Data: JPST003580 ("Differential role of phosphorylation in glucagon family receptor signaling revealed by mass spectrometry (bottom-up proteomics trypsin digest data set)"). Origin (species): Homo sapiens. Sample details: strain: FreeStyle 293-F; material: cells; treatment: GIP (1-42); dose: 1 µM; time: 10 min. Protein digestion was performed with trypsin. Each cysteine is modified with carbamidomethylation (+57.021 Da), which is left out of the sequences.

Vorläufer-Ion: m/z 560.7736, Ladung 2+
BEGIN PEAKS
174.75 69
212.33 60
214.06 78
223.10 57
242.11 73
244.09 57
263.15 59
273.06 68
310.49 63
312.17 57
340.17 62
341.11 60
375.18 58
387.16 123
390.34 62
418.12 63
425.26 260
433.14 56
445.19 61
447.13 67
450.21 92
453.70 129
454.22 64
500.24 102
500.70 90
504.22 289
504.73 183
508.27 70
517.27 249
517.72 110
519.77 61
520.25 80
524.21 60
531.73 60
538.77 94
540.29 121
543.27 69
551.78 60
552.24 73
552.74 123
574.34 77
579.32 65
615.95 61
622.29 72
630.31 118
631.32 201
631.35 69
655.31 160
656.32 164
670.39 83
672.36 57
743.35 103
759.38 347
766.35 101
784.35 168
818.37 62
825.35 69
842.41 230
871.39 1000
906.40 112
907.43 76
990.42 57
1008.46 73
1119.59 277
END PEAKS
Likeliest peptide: ITM(ox)QNLNDR
Reliability: tentative, 45%
Could also be: LTM(ox)QNLNDR (tentative, 45%)
Measured neutral mass: 1119.533 Da
Ion assignments (best match):
y6 759.38
y8(2+) 504.22
y4 517.27
y7-CH4SO 842.41
y5 631.32
y7(2+) 453.70
y3-NH3 387.16
y7 906.40
y4-NH3 500.24
y7-NH3(2+) 445.19
precursor-H2O(2+) 551.78
y8-NH3 990.42